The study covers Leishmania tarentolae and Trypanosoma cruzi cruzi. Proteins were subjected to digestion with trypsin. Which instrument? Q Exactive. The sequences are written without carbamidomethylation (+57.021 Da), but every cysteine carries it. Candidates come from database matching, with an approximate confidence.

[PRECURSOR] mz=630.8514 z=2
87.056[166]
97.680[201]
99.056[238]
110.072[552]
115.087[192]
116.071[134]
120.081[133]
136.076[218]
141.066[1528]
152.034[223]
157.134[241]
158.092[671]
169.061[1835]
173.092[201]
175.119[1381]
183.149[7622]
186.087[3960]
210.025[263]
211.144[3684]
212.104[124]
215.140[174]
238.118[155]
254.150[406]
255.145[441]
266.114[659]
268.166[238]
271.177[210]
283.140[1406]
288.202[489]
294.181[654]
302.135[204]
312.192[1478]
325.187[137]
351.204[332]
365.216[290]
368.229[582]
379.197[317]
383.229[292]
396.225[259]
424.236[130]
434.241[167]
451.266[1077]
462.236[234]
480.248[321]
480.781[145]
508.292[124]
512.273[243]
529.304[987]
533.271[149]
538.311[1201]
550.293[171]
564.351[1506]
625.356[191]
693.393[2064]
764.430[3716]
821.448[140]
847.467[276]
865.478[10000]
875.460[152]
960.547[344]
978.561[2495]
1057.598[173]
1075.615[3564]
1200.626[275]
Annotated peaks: y1 +R 175.119, y2 +L 288.202, y3 +Y 451.266, y4 +L 564.351, y5 +E 693.393, y6 +A 764.430, y7 +T 865.478, y8 +L 978.561, y9 +P 1075.615, y9++ 538.311, b2 +AN 186.087, b3 +P 283.140, b4 +L 396.225, y2-NH3 271.177, y3-NH3 434.241, y7-H2O 847.467, y7-H2O++ 424.236, y8-H2O 960.547, y8-H2O++ 480.781, y9-H2O 1057.598, y9-H2O++ 529.304, b2-NH3 169.061, b3-NH3 266.114, b4-NH3 379.197, b5-NH3 480.248, b6-H2O 550.293, a2 158.092, a3 255.145, a4 368.229, internal TA 173.092, internal PL-CO 183.149, internal PL 211.144, internal NP 212.104, internal LT 215.140, internal PLT-H2O 294.181, internal TAE 302.135, internal PLT 312.192, internal NPL 325.187, internal PLTA 383.229, internal PLTAE 512.273, internal PLTAEL 625.356, immonium N 87.056, immonium Y 136.076
Match: ANPLTAELYLR, firm
Modifications: none
Formula: C57H93N15O17
Calculated mass: 1259.6874 Da
Precursor error: +0.7 ppm
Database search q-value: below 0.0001
Protein match: Pentacotripeptide-repeat region of PRORP domain-containing protein (LtaPh_2904451, A0A640KL19)
Location: 301-311
Taxon: Leishmania tarentolae
Precursor neutral mass: 1259.688 Da
Residues the ladder does not order: A1-N2